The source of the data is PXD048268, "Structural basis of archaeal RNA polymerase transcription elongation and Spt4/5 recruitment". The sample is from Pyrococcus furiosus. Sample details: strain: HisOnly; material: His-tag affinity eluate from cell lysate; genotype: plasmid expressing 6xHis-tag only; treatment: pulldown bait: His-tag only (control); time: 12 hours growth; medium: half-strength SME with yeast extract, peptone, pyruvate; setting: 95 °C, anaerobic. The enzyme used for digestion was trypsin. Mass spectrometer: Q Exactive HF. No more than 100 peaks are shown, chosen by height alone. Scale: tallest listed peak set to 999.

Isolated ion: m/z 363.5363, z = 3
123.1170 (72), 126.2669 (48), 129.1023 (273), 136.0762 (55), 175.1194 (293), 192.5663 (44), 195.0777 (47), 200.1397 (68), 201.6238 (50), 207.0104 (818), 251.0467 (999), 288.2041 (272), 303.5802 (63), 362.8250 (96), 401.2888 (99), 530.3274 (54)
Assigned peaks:
175.1194 → y1 +R
288.2041 → y2 +L
401.2888 → y3 +I
530.3274 → y4 +E
200.1397 → b2 +AK
Top hit: AKETEEILR
Estimated probability: 99%
Elemental formula: C46H81N13O17
Mass error: -0.2 ppm
Share of listed intensity explained: 23%
Bonds covered: 5 of 8